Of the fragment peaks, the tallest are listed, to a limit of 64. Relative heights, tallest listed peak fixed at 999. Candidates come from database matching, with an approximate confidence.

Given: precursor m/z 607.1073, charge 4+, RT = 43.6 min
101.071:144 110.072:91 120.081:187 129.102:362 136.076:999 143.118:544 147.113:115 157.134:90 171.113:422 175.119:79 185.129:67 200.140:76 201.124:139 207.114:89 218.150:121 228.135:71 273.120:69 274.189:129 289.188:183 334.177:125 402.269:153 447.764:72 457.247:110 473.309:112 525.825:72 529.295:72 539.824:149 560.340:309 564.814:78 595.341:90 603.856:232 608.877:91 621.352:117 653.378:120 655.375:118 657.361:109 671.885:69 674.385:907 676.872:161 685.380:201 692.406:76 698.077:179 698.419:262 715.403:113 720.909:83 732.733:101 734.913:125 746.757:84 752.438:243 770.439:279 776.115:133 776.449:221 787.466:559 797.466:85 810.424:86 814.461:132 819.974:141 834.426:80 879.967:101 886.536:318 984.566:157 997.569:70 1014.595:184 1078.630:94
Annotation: {"147.113": "y1", "218.150": "y2", "289.188": "y3", "402.269": "y4", "473.309": "y5", "560.340": "y6", "674.385": "y7", "787.466": "y8", "886.536": "y9", "1014.595": "y10", "698.077": "y20+++", "752.438": "y21+++", "776.115": "y22+++", "171.113": "b2", "334.177": "b3", "984.566": "b9", "770.439": "b14++", "819.974": "b15++", "129.102": "y1-H2O", "200.140": "y2-H2O", "201.124": "y2-NH3", "657.361": "y7-NH3", "997.569": "y10-NH3", "143.118": "a2", "157.134": "int AL-CO", "185.129": "int AL", "228.135": "int QV", "273.120": "int NSA", "101.071": "Q immonium", "136.076": "Y immonium", "776.449": "y22+++ iso1"}
Leading candidate: VAYPIRANVKDALQVLNSALAAK
Conf.: 99%
Next best: none close
Modified residues: none; Calculated monoisotopic mass: 2424.3853 Da; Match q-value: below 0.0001; From protein: Acetolactate synthase (Amuc_1650, B2UM25); Location: 326-348; Observed mass: 2424.400 Da; Residues whose order the peaks leave open: P4-V9, K10-L13

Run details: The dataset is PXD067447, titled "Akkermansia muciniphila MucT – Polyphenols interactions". The sample under study is from Akkermansia muciniphila ATCC BAA-835. Conditions of this sample: strain: MucT (ATCC BAA-835); material: cells; medium: basal medium; treatment: vehicle control; time: 21 h. Proteolysis was carried out with trypsin. The mass spectrometer used was Orbitrap Exploris 480, with HCD as the fragmentation method.